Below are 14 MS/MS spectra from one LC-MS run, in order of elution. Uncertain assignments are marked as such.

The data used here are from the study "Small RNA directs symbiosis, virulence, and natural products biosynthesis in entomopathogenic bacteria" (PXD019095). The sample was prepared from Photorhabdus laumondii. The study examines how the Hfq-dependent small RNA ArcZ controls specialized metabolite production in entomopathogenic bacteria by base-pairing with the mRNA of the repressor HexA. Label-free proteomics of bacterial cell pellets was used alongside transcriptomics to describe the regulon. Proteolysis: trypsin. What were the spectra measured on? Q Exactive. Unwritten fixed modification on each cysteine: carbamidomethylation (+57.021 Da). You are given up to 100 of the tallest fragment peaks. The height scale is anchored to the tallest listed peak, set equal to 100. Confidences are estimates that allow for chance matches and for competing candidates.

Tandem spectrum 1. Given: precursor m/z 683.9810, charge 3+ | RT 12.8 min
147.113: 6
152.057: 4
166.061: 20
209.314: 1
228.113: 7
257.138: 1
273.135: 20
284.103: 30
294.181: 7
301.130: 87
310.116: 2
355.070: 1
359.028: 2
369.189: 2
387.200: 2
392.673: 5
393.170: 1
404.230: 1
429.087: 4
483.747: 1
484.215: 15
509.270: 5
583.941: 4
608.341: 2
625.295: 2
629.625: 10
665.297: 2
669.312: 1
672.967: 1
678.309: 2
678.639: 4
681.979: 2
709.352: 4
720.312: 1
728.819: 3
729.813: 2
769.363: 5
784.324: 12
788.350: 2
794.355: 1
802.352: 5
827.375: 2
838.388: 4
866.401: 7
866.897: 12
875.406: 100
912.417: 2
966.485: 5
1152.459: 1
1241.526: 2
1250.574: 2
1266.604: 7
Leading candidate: none found

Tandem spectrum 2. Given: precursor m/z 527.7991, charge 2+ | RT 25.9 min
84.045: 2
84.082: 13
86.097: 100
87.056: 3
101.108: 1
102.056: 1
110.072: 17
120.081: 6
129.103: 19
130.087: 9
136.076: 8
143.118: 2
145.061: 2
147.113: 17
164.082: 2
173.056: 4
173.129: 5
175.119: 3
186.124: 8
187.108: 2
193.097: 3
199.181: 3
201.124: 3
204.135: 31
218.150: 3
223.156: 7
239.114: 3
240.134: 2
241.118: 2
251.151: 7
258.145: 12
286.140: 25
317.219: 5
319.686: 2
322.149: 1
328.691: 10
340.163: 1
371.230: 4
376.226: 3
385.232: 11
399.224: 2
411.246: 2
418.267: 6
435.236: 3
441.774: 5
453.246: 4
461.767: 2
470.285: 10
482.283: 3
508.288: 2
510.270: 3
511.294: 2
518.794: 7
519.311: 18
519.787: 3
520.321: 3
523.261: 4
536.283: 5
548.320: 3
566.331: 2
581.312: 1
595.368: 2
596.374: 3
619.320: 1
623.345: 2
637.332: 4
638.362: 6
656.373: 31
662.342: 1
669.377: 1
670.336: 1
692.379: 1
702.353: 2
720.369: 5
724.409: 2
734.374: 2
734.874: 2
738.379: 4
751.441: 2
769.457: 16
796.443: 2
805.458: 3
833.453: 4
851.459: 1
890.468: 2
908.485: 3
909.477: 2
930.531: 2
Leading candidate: unidentified

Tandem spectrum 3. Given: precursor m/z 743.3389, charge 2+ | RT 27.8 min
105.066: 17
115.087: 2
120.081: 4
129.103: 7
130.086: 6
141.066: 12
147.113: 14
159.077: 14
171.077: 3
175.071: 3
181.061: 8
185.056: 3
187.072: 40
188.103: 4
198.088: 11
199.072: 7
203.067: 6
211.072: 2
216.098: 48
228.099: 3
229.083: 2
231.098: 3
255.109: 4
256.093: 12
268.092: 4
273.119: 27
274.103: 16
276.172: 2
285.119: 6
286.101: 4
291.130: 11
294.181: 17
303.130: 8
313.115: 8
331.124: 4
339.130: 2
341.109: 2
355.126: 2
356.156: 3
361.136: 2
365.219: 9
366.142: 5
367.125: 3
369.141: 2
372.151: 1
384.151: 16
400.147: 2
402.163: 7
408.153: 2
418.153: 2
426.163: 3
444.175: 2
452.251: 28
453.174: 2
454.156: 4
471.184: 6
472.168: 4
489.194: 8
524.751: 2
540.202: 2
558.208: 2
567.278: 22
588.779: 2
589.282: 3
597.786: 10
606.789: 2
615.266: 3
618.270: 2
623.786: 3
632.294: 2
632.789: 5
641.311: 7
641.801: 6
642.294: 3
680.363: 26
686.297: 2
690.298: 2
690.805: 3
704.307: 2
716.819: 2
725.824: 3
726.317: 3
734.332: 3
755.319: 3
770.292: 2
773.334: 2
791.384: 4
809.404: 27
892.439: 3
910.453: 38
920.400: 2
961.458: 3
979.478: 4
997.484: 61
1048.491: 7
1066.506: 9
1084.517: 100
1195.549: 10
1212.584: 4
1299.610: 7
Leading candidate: unidentified

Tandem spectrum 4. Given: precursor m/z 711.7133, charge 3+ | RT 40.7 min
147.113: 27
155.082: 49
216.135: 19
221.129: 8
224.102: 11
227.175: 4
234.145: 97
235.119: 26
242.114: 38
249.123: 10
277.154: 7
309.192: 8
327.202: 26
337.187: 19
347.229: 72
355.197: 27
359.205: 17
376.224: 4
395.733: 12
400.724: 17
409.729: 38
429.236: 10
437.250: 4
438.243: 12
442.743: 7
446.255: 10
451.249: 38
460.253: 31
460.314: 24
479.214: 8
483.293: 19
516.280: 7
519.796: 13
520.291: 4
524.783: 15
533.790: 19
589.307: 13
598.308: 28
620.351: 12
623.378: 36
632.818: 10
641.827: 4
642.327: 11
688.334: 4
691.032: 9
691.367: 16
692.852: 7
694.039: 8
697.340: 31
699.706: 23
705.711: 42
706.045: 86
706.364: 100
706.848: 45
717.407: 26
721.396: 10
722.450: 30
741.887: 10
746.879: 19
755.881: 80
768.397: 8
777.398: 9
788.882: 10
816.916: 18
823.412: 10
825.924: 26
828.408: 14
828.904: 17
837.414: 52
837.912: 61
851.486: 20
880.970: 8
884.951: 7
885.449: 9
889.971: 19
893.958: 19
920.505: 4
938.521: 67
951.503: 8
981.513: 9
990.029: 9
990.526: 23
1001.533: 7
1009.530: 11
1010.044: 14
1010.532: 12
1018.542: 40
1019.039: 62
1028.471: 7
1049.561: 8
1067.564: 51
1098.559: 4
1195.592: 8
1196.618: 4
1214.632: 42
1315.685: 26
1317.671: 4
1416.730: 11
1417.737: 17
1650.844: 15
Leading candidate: unknown

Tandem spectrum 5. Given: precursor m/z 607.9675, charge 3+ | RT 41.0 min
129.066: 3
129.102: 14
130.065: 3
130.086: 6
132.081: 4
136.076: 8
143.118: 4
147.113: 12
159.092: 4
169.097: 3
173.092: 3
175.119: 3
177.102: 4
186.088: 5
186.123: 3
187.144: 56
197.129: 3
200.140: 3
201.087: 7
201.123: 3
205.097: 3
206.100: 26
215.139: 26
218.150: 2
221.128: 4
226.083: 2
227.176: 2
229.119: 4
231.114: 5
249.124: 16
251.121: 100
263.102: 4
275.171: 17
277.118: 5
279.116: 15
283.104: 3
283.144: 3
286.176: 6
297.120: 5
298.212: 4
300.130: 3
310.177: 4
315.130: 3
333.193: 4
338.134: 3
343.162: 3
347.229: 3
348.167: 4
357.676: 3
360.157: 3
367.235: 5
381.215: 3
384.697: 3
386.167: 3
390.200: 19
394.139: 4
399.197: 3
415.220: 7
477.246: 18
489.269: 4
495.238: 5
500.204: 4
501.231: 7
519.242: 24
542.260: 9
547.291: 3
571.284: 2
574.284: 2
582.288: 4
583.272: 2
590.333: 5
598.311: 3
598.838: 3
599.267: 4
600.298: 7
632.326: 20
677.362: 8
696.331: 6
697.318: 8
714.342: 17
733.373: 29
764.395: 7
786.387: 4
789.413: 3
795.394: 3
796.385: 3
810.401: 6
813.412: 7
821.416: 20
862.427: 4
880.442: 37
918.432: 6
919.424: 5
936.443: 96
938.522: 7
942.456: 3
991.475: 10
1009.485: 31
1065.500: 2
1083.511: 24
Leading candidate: unassigned
Part of the spectrum fits: MFDGSSISGWK (2+, m/z 607.78): y1 147.113, b2 279.116, y2 333.193, b3 394.139, y4 477.246, y5 590.333, y6 677.362, y7 764.395, y8 821.416, y9 936.443, y10 1083.511

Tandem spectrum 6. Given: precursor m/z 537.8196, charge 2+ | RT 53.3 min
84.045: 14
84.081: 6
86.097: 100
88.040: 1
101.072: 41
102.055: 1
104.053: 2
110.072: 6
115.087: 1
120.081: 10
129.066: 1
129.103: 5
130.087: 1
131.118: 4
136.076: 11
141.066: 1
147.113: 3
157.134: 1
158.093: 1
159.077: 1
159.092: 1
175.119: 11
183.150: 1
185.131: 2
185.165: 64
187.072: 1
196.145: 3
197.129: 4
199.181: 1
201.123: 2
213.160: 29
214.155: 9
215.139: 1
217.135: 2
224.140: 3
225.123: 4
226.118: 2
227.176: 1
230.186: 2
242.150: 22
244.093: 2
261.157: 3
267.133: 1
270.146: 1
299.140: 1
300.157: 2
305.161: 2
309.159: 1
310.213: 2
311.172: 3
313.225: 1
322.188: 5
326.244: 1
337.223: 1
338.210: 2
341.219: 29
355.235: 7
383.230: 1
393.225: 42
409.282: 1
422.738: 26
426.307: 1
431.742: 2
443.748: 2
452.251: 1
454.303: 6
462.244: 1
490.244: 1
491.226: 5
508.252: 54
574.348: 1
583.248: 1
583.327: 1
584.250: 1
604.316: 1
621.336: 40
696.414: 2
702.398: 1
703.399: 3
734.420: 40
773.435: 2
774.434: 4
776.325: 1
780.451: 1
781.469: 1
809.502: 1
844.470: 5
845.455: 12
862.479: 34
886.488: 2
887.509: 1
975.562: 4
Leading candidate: no peptide assigned

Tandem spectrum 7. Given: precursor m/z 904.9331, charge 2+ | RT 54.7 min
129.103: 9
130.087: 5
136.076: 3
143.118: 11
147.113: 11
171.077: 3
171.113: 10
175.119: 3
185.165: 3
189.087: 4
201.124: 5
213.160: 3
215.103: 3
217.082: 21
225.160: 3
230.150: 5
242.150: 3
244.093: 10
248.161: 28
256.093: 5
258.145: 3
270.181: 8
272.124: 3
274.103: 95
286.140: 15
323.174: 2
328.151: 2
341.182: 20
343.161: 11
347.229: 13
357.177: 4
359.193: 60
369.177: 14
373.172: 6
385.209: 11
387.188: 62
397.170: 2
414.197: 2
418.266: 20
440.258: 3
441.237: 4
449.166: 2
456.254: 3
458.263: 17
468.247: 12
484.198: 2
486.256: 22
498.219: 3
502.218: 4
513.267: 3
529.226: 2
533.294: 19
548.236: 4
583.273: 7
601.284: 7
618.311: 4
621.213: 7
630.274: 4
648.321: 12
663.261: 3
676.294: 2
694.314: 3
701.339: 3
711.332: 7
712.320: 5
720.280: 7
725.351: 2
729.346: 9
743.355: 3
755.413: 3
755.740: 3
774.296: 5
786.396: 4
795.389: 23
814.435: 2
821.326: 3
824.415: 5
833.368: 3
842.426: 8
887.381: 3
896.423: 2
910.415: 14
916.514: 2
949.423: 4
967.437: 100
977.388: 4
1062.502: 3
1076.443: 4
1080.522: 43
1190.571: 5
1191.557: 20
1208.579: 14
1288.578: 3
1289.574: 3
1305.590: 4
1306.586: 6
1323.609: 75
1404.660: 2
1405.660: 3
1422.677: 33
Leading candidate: QDIFSRYEYGFEVR
Match probability: 0.60
Other candidates: other (confidence 0.40)
Interpreted peaks:
mz,ion
136.076,Imm-Y
175.119,y1
244.093,b2
357.177,b3
385.209,y3-H2O
601.284,y9-NH3++
630.274,b10++
729.346,b6-H2O
896.423,p-NH3++
910.415,b7
1062.502,y8
1288.578,y10-NH3
1289.574,y10-NH3 iso1
1305.590,y10
1306.586,y10 iso1

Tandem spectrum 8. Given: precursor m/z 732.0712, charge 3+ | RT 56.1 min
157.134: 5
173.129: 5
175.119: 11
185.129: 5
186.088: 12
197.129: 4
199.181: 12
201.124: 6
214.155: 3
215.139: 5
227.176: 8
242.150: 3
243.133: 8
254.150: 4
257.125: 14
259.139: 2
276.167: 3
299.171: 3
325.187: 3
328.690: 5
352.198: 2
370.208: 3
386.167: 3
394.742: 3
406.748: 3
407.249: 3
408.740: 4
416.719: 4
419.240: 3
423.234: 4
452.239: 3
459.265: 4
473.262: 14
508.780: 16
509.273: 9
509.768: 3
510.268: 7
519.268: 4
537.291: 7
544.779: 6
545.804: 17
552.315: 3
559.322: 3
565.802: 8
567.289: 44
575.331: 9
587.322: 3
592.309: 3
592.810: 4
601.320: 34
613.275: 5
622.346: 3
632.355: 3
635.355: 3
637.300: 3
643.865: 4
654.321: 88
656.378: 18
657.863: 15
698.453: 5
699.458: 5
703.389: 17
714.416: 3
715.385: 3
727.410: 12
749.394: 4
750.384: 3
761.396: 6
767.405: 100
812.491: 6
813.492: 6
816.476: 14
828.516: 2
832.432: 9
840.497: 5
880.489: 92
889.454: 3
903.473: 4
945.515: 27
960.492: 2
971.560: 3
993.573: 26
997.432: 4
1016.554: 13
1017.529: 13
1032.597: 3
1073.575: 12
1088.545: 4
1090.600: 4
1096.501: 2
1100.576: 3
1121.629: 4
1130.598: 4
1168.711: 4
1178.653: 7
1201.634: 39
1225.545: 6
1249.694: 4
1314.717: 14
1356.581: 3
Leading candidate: unidentified
Part of the spectrum fits: GPVEHDGFSAVEMIAPGVIDR (3+, m/z 732.70): y1 175.119, b3 254.150, y5 559.322, y6 656.378, y7 727.410, y8 840.497, b10 997.432, b11 1096.501, y10 1100.576, b12 1225.545, b13 1356.581

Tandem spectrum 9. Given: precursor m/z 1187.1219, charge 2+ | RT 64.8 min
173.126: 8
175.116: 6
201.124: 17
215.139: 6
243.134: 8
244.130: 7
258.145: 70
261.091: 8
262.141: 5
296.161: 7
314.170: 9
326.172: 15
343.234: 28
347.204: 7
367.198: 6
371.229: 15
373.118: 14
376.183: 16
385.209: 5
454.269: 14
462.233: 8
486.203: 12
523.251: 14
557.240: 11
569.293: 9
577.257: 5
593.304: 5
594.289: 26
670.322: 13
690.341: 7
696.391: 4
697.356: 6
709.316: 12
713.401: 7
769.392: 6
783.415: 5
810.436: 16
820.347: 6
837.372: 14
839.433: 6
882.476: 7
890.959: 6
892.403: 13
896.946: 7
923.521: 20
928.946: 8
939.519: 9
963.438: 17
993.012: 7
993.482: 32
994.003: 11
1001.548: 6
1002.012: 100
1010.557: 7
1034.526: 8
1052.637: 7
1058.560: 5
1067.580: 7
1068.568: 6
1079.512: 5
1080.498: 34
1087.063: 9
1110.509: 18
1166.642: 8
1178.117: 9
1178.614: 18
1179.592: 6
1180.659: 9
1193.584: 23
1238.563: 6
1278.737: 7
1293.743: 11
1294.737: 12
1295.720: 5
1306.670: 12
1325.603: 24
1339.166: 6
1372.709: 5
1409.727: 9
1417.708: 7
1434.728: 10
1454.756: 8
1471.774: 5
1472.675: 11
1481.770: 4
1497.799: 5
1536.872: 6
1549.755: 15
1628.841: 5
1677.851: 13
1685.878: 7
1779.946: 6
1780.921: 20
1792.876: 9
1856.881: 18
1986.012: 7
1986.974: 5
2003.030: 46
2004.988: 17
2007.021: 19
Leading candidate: no peptide assigned

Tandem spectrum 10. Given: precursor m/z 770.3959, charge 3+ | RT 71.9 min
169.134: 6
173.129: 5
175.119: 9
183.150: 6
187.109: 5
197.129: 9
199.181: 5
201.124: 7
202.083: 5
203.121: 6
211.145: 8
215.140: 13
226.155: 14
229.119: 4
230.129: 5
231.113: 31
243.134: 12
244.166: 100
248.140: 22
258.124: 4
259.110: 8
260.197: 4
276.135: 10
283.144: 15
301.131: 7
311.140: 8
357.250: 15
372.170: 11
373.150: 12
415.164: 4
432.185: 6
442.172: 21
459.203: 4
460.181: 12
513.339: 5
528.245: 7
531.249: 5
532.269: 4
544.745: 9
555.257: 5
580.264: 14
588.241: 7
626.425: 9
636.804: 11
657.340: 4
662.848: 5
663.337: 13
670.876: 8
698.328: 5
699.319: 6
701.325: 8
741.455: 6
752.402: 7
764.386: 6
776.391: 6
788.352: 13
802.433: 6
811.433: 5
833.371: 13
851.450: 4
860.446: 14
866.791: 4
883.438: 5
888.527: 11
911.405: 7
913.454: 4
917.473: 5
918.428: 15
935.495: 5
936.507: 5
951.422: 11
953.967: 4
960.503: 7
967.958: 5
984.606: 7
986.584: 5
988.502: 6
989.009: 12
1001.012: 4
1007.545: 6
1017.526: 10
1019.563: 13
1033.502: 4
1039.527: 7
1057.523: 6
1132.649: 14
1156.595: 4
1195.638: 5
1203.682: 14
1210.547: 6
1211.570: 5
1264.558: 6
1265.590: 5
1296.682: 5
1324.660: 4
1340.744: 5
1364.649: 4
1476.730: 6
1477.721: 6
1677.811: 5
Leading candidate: QFNSITDYHALMFDLGVIPK
Match probability: 0.99
Other candidates: -
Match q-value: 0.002; Species: Photorhabdus laumondii; Residues the ladder does not order: Q1-F2, S4-I5, T6-D7, G16-V17, P19-K20
Interpreted peaks:
mz,ion
173.129,internal-SI-CO
183.150,internal-IP-CO
197.129,internal-IT-H2O
201.124,internal-SI
202.083,internal-NS
211.145,internal-IP
215.140,internal-IT
226.155,y2-H2O
229.119,internal-DL
244.166,y2
248.140,a2
258.124,b2-H2O
259.110,b2-NH3
276.135,b2
301.131,internal-YH
357.250,y3
372.170,b3-H2O
373.150,b3-NH3
459.203,b4-H2O
460.181,b4-NH3
513.339,y5
544.745,b9-H2O++
580.264,b10-H2O++
626.425,y6
636.804,b11-H2O++
670.876,y12++
741.455,y7
752.402,y13++
764.386,p-H2O+++
788.352,b7-H2O
833.371,b14-H2O++
851.450,y15-H2O++
860.446,y15++
888.527,y8
918.428,b16-H2O++
951.422,b8-H2O
960.503,y17++
967.958,b17-H2O++
1017.526,y18++
1019.563,y9
1033.502,b18++
1132.649,y10
1203.682,y11
1340.744,y12

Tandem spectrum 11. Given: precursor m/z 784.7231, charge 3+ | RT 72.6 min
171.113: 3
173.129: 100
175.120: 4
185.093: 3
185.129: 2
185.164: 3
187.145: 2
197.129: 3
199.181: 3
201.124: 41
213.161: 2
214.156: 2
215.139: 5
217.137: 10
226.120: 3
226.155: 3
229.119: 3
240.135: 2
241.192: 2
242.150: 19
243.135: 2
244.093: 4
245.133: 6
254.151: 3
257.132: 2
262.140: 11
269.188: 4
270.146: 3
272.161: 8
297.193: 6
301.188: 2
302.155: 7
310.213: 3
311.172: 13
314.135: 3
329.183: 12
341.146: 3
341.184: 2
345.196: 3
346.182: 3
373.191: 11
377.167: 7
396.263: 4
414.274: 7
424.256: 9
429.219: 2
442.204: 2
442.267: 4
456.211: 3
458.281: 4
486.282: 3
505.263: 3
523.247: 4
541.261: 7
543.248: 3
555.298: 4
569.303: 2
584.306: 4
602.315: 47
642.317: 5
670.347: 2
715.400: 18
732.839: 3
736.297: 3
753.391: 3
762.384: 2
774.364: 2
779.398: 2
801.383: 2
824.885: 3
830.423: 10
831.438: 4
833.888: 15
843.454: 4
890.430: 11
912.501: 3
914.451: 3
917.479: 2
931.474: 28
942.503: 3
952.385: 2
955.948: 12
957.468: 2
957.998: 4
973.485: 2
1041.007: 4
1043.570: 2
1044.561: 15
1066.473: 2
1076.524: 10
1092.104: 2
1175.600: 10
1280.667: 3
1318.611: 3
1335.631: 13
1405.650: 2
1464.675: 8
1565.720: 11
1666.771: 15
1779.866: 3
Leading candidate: unidentified

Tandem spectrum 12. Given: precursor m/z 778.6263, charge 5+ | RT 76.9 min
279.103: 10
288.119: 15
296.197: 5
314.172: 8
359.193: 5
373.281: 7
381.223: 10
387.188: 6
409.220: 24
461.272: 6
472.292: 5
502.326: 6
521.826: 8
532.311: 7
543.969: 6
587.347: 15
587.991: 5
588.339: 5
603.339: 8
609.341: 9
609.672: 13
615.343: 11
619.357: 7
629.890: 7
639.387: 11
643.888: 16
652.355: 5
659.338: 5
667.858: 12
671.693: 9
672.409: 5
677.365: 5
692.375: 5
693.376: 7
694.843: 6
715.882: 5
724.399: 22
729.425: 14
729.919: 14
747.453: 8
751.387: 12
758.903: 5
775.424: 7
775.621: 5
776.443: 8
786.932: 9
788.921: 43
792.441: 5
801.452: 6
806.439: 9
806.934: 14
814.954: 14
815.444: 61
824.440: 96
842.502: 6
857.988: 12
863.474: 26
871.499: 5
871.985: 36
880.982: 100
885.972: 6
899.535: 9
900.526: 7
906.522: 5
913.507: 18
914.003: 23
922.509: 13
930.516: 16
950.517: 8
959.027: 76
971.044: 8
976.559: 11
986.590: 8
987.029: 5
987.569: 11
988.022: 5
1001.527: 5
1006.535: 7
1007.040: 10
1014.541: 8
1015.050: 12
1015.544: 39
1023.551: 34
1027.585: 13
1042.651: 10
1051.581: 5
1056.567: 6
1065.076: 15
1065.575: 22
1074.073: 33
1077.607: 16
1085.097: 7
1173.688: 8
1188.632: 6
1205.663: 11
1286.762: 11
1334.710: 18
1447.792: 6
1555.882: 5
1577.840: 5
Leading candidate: not identified

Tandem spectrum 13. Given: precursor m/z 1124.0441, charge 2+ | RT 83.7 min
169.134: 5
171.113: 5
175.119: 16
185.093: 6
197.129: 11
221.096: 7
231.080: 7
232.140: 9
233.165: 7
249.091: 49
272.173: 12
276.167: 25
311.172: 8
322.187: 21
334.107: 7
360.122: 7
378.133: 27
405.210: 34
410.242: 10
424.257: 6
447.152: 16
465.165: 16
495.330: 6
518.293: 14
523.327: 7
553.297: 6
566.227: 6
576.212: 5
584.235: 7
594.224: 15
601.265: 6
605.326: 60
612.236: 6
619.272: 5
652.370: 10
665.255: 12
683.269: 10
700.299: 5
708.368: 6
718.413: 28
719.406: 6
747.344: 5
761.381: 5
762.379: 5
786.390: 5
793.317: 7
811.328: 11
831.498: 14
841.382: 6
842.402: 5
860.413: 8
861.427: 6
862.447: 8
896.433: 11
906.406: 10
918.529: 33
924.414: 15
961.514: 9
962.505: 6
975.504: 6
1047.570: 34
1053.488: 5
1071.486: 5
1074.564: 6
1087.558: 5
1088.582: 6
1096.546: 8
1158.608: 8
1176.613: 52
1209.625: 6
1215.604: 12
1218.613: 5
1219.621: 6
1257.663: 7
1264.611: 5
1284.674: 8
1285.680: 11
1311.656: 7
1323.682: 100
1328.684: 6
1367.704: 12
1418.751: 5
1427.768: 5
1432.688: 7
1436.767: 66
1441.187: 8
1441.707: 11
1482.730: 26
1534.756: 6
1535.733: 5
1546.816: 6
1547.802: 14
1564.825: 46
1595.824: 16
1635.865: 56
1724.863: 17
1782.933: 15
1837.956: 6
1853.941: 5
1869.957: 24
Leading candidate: not identified

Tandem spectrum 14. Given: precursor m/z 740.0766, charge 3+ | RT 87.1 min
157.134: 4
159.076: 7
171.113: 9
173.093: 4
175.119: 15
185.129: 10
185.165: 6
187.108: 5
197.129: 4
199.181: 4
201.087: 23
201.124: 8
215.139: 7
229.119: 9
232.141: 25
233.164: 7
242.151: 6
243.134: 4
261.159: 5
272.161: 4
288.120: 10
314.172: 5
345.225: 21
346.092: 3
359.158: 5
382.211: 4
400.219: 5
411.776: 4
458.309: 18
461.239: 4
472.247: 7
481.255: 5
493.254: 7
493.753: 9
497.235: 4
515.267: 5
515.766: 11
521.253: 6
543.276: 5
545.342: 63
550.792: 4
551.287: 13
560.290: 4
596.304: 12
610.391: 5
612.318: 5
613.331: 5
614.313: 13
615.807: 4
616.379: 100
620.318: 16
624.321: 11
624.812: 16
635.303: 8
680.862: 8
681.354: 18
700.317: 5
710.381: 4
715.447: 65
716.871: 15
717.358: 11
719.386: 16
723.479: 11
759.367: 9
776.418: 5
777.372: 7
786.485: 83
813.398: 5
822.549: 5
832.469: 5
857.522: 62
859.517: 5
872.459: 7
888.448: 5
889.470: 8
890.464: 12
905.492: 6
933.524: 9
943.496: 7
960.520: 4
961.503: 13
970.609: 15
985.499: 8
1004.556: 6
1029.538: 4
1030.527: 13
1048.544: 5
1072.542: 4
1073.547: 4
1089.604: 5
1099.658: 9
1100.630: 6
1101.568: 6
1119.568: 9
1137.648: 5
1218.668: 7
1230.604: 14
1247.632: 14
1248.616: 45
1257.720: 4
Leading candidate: none found